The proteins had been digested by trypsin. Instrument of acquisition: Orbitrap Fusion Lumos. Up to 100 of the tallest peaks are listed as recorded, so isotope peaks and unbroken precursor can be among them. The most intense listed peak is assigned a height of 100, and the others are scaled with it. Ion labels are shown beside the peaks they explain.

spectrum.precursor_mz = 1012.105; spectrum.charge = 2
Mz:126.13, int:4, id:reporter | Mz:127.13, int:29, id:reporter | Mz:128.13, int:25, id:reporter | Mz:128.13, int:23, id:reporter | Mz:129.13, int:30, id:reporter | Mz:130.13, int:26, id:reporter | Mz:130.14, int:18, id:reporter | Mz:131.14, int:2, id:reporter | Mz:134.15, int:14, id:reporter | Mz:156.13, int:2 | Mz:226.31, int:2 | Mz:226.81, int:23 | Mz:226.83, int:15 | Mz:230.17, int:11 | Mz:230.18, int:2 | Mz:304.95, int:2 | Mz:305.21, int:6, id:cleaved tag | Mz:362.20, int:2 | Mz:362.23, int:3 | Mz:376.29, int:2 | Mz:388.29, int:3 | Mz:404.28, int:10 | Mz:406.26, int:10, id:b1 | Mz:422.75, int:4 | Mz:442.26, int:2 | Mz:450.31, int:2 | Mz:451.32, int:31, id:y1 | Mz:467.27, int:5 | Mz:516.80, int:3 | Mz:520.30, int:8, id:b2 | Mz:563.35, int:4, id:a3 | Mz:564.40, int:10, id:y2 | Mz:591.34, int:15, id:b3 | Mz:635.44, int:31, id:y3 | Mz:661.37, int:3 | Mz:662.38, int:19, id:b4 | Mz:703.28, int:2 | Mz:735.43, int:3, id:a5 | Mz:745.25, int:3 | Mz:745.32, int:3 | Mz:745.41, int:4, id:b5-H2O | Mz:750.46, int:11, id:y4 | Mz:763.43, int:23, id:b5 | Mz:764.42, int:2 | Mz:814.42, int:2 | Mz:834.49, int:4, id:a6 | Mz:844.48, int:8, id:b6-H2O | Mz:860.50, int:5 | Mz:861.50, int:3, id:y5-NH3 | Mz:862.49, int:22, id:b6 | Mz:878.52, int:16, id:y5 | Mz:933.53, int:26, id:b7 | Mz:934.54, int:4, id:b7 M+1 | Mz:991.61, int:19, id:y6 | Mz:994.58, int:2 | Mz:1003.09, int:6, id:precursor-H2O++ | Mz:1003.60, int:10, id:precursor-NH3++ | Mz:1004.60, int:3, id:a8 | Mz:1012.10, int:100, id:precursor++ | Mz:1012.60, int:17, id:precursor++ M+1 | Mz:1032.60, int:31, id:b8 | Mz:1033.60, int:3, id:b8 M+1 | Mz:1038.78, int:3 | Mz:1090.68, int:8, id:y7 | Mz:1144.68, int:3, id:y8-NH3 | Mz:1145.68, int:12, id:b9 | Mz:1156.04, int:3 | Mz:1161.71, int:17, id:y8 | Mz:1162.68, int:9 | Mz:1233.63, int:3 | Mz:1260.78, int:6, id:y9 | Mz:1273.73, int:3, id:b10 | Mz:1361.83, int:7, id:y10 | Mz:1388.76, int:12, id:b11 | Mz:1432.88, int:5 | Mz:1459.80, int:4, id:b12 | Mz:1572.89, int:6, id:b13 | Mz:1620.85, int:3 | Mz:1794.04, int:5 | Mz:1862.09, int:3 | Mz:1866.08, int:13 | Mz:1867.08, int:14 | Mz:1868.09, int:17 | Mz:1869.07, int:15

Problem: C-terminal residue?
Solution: Lysine (K)

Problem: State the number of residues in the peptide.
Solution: Peptide length = 14 residues.

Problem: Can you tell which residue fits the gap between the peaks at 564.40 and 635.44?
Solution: Taking the difference yields 71.04, in agreement with alanine (A), residue mass 71.04.

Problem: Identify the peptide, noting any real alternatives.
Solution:
1) (+304.21)-TNAATVAVIQDALK(+304.21)	confident

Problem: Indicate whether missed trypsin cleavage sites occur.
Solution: Count: 0.